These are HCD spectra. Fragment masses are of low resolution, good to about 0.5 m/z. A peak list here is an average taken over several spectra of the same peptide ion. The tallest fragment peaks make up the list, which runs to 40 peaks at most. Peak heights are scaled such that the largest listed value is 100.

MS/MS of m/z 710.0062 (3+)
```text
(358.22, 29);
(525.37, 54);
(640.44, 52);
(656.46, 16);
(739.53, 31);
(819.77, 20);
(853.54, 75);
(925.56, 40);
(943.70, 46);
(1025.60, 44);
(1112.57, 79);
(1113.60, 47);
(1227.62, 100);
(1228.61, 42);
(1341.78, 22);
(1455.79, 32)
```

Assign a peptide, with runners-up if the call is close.
1. NQTSLEDIDSTANVDSYKK | 0.99

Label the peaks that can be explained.
ion	m/z
y_11	1227.62
y_10	1112.57
y_7	853.54
y_4	525.37
y_5	640.44
y_10 iso1	1113.60
y_17^2	943.70
y_9	1025.60
y_11 iso1	1228.61
y_13	1455.79
y_6	739.53
b_6-NH3	656.46

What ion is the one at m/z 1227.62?
The ion at m/z 1227.62 is y_11, corresponding to the last 11 residues (DSTANVDSYKK), charge 1+.

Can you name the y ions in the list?
y4, y5, y6, y7, y9, y10, y11, y13 and y17.